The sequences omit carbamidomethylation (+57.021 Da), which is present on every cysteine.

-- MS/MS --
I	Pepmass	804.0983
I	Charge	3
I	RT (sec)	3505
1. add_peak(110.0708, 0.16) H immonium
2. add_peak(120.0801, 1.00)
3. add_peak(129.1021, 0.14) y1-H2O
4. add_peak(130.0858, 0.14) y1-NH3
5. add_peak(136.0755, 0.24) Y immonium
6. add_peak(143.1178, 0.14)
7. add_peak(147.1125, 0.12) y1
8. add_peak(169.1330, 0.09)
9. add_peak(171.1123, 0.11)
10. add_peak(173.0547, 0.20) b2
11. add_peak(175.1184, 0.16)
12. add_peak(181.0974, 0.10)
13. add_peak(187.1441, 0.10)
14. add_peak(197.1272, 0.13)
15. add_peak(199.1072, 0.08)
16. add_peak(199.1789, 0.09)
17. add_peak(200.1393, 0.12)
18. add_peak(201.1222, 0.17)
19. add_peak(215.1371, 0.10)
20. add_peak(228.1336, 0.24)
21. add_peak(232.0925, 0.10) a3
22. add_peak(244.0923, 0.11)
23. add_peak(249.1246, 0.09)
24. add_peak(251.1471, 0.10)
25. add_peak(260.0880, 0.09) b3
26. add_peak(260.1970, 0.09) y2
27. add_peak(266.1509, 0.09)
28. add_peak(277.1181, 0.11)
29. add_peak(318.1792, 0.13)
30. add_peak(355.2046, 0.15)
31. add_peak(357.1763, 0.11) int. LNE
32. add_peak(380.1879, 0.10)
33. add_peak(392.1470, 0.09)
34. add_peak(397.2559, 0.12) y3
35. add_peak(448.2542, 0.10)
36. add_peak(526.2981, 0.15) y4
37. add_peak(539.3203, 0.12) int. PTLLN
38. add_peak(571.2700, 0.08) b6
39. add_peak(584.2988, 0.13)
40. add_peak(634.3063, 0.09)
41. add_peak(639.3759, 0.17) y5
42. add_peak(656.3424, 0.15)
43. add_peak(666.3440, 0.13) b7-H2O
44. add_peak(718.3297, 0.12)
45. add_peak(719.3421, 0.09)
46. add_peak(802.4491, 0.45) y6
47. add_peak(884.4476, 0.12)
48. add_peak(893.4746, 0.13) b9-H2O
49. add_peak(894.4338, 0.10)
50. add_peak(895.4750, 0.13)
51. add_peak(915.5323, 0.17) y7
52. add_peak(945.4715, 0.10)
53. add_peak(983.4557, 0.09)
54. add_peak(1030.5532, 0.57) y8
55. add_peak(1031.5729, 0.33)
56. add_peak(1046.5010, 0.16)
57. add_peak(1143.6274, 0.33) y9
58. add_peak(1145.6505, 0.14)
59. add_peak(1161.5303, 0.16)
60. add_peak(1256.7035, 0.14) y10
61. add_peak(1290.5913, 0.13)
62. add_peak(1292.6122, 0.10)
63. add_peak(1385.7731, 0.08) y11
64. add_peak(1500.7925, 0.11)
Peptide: N[+0.9840]GSPTLLNLNELLDIYIEHLK [0.98]
Molecular formula: C109H176N26O35
Theoretical neutral mass: 2409.2791 Da
Bonds covered: 14 of 20
Neutral mass: 2409.273 Da
Order not shown by the fragments: N1-G2, P4-L6, L7-N10

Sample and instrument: Peptides were generated by digestion with trypsin. The peptide ions were fragmented by HCD; the mass spectrometer was Orbitrap Exploris 480.